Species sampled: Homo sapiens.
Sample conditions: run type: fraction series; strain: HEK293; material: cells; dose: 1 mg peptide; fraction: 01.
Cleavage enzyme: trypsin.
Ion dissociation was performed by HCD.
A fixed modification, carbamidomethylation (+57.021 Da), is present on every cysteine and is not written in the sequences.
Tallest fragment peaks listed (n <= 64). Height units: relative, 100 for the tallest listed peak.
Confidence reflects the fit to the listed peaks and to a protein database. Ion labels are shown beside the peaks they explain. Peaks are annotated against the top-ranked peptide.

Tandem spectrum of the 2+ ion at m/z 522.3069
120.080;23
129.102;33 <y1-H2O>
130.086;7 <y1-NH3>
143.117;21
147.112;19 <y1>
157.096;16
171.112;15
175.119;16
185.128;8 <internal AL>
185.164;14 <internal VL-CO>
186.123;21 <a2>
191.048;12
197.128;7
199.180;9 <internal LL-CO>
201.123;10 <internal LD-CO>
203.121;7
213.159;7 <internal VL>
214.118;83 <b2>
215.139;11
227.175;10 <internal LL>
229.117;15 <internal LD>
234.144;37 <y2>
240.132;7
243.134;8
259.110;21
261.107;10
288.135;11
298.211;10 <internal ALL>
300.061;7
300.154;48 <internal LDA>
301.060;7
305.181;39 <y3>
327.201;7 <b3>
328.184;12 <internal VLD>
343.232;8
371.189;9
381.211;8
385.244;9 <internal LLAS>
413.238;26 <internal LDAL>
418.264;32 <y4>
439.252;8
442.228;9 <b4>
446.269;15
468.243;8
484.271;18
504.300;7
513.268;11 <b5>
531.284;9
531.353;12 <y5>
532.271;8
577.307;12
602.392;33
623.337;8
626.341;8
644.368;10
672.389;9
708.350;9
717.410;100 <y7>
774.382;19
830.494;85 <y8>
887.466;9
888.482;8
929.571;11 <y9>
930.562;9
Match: [+43.0058]-AVLDALLASK
Confidence: 99%
PTMs: carbamylation on the N-terminus | Calculated monoisotopic mass: 1042.6023 Da | Precursor error: -2.9 ppm | Explained intensity: 61% | Protein: Microtubule-associated protein 1S (MAP1S, Q66K74) | Residues: 991-1000 | Precursor neutral mass: 1042.599 Da | Order not fixed by the main ion series: none